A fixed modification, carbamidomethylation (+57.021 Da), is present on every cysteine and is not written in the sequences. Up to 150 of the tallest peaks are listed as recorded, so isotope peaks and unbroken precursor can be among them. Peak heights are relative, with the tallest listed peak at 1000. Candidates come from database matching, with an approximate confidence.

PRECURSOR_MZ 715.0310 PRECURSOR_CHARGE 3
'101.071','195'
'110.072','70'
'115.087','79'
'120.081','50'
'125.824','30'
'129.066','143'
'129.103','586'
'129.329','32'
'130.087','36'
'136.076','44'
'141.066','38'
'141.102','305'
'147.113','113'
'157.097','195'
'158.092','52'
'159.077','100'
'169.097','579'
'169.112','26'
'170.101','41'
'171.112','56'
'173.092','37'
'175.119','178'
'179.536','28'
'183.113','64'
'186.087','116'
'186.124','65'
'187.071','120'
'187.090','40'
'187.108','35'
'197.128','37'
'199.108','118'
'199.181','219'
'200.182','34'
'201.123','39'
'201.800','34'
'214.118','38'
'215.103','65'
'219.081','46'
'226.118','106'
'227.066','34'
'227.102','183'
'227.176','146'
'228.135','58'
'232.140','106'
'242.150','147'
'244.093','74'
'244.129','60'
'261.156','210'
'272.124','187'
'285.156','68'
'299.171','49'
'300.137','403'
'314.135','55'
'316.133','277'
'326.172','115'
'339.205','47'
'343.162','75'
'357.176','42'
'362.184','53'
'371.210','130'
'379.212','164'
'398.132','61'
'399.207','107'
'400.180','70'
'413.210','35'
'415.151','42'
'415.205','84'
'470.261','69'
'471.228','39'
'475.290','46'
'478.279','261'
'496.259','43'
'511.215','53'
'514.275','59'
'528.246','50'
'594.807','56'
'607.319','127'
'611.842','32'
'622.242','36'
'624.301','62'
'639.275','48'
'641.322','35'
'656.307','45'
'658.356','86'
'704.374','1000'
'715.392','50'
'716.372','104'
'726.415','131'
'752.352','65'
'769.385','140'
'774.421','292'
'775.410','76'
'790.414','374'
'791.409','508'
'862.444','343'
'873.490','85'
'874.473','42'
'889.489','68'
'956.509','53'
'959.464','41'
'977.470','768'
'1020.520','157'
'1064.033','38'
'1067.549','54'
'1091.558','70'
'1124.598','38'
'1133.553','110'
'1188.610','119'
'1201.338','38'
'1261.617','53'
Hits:
#1 LLQDNGQIGAGVDASPEVFGR (0.99)
Monoisotopic mass: 2142.0705 Da
Error: +0.3 ppm
Matched intensity: 44%
Bond coverage: 16 of 20
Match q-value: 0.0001
From protein: Large ribosomal subunit protein uL4 (rplD, Q0K620)
Protein positions: 5-25
Ion assignments:
ion	m/z
y1	175.119
y2	232.140
y3	379.212
y4	478.279
y5	607.319
y6	704.374
y7	791.409
y8	862.444
y9	977.470
y11	1133.553
y13	1261.617
b2	227.176
b4	470.261
b6	641.322
b7	769.385
b11	1067.549
y1-NH3	158.092
y3-NH3	362.184
y9-H2O	959.464
b6-NH3	624.301
b7-NH3	752.352
a2	199.181
internal-GAG	186.087
internal-AGV	228.135
internal-IGA	242.150
internal-GVD	272.124
internal-GAGV	285.156
internal-GQI	299.171
internal-SPE	314.135
internal-PEV	326.172
internal-AGVD	343.162
internal-LQD	357.176
Imm-Q	101.071
Imm-F	120.081
internal-GAG isotope	187.090
a2 isotope	200.182

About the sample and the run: The biological material was derived from Cupriavidus necator H16. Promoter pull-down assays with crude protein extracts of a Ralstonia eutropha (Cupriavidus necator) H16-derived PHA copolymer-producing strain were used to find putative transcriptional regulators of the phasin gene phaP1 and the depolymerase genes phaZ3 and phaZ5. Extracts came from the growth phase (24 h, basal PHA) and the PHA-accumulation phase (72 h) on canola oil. Sample details: strain: Re2058/pCB113 (derived from H16); material: promoter pull-down eluate from crude protein extract; medium: mineral salts medium with canola oil and urea; treatment: promoter DNA pull-down. Proteins were cut into peptides with trypsin. For these measurements the instrument was Q Exactive HF. These are deconvoluted peaks, so an ion of higher charge, the precursor included, can appear at its 1+ m/z.